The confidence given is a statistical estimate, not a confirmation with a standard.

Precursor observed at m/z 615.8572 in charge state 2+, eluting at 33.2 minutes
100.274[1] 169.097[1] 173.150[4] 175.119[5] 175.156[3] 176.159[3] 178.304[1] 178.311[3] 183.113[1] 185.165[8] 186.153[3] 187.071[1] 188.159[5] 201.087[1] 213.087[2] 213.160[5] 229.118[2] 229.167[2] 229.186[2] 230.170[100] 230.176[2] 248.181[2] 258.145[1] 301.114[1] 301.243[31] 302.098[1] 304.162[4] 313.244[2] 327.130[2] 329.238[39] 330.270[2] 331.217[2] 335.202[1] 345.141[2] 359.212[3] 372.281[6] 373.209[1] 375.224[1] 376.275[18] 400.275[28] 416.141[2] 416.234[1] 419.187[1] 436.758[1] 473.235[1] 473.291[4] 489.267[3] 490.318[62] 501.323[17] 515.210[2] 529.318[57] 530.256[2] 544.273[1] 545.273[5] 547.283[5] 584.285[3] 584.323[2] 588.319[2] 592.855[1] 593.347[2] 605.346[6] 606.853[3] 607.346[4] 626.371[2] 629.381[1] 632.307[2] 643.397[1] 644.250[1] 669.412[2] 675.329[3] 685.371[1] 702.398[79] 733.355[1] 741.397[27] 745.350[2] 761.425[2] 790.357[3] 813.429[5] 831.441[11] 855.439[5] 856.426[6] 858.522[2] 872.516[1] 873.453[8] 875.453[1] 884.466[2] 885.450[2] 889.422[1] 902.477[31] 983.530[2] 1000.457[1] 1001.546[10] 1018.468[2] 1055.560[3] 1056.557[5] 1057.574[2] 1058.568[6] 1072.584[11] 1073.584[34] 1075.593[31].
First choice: [TMT6plex]-VAEPDNK[TMT6plex] (0.99)
PTMs: a TMT 6/10/11-plex tag on the N-terminus and a TMT 6/10/11-plex tag on K7; Elemental formula: C48[13C]8H93N11[15N]2O17; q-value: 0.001; Order not fixed by the main ion series: none
Fragment annotation: intact tag = 230.170, y4 = 702.398, y2 = 490.318, b3 = 529.318, b1 = 329.238, y6 = 902.477, a1 = 301.243, b2 = 400.275, b5 = 741.397, y1 = 376.275, a3 = 501.323, y5 = 831.441, y3 = 605.346, a2 = 372.281, y5-H2O = 813.429, b6 = 855.439, parent-NH3(2+) = 607.346, y2-NH3 = 473.291, parent-H2O(2+) = 606.853, int. PD = 213.087, y6-NH3 = 885.450, int. PDN = 327.130, y3-NH3 = 588.319, b4 = 626.371, y6-H2O = 884.466, int. AE = 201.087, y4-NH3 = 685.371

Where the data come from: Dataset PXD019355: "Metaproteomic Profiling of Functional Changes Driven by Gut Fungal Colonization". The sample analysed here came from Mus musculus. Sample conditions: material: jejunal tissue. enzyme=trypsin. MS2 spectra: HCD, acquired on Orbitrap Fusion Lumos.